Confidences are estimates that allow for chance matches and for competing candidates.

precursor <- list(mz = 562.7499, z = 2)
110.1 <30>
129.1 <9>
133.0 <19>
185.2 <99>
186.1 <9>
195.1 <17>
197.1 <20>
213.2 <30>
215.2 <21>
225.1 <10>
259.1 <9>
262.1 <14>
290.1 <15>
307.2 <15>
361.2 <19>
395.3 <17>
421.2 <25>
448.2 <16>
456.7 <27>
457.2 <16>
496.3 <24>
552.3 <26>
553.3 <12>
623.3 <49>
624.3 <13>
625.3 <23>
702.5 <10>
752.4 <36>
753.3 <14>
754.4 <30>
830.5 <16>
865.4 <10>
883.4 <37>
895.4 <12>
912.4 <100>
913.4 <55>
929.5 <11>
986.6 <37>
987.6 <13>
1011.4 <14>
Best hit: LVC(+57.02)EAMNC(+57.02)K - confident, 99%
Molecular formula: C44H77N13O15S3 | Monoisotopic mass: 1123.4824 Da | Error: +2.5 ppm | Bonds covered: 7 of 8 | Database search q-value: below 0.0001 | Protein: 1-(5-phosphoribosyl)-5-amino-4-imidazole-carboxylate (AIR) carboxylase (Nmar_0337, A9A449) | Residues: 141-149 | Species: Nitrosopumilus maritimus | Stretches of unproven order: C8-K9
Assignments: 129.1 = y1-H2O; 185.2 = a2; 213.2 = b2; 290.1 = y2-NH3; 307.2 = y2; 421.2 = y3; 456.7 = y7++; 552.3 = y4; 553.3 = y4 isotope; 623.3 = y5; 624.3 = y5 isotope; 752.4 = y6; 753.3 = y6 isotope; 895.4 = y7-NH3; 912.4 = y7; 913.4 = y7 isotope; 1011.4 = y8

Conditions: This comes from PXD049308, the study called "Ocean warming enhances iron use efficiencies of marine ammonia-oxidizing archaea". The origin of the sample is Nitrosopumilus maritimus SCM1. Recorded for this sample: strain: SCM1; material: whole cells; medium: trace metal clean medium with 1 mM ammonia. The peptides come from proteins digested with trypsin. Instrument of acquisition: Orbitrap Fusion. Expect fragment mass errors of up to 0.5 m/z.